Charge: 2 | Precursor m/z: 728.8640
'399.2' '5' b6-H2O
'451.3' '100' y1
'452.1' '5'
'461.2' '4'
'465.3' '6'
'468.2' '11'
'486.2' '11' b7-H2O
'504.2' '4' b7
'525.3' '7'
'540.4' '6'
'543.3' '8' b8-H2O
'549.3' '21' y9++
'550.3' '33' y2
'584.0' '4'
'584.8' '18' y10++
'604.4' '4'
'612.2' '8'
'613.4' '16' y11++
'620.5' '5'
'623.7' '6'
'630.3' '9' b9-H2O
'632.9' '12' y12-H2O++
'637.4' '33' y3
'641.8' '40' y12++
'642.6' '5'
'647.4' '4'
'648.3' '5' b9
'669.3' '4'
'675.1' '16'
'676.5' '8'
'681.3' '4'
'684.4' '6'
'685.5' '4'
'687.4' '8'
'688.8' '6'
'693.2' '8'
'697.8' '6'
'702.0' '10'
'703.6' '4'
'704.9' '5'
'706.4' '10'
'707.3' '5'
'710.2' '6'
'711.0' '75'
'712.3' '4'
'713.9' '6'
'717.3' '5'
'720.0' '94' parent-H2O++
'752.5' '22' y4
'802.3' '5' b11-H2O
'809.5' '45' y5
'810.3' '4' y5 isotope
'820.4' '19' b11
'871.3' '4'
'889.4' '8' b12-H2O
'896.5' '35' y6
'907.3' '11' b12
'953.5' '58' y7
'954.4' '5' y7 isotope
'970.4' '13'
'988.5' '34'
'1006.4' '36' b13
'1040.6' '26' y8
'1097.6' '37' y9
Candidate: SSGGAGSGSGDSVK(+304.21)
Probability correct: 0.99
Modified residues: a TMTpro tag on K14
Formula: C51[13C]7H98N16[15N]2O25
Error: +0.6 ppm
Cleavages seen: 12 of 13
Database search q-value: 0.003
Neutral mass: 1455.713 Da
Order not fixed by the main ion series: none

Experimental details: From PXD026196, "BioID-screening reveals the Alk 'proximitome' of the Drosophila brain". Sample origin: Drosophila melanogaster. Conditions of this sample: material: larval brain; extract: streptavidin pull-down of biotinylated proteins. Enzyme: trypsin. The instrument in this experiment was Orbitrap Fusion Lumos; ions were fragmented by CID. Fragments were measured at unit resolution, so match them within 0.5 m/z.